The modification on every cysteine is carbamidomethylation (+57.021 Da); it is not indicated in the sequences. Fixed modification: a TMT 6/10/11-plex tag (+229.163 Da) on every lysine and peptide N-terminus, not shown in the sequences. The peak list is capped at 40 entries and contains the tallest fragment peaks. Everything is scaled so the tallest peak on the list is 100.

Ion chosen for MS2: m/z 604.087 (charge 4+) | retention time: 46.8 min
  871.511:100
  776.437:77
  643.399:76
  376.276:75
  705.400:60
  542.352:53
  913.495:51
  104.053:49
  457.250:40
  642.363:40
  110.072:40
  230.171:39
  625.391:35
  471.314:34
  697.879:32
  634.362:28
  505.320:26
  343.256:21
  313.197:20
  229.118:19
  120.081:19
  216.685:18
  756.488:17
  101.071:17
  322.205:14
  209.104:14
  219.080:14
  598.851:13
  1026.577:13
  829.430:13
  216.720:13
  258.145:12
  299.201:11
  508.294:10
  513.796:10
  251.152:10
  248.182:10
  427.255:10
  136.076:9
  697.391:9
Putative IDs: {"LQATLDMQSGIIHAAEEK": "almost certain, 99%"}
Chemical formula: C99[13C]8H179N25[15N]2O33S
Theoretical neutral mass: 2412.3088 Da
Intensity explained: 87%
Residues whose order the peaks leave open: M7-Q8, G10-I11
Explained peaks:
  871.511:100 b6
  776.437:77 y5
  643.399:76 b4
  376.276:75 y1
  705.400:60 y4
  542.352:53 b3
  913.495:51 y6
  104.053:49 immonium M
  457.250:40 y6(2+)
  642.363:40 y10(2+)
  110.072:40 immonium H
  230.171:39 tag ion
  625.391:35 b4-H2O
  471.314:34 b2
  697.879:32 y11-NH3(2+)
  634.362:28 y3
  505.320:26 y2
  343.256:21 b1
  313.197:20 unassigned
  229.118:19 internal LD
  120.081:19 unassigned
  216.685:18 unassigned
  756.488:17 b5
  101.071:17 immonium Q
  322.205:14 unassigned
  209.104:14 internal HA
  219.080:14 unassigned
  598.851:13 y9(2+)
  1026.577:13 y7
  829.430:13 y13(2+)
  216.720:13 unassigned
  258.145:12 internal SGI
  299.201:11 unassigned
  508.294:10 unassigned
  513.796:10 y7(2+)
  251.152:10 internal IH
  248.182:10 unassigned
  427.255:10 unassigned
  136.076:9 unassigned
  697.391:9 y11-H2O(2+)

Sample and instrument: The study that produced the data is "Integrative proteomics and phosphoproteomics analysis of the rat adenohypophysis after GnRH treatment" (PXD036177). The specimen is from Rattus norvegicus. Recorded for this sample: material: adenohypophysis; multiplexed conditions: negative control and GnRH (gonadorelin) treated. Digestion protease: trypsin. These are HCD spectra acquired on Q Exactive HF.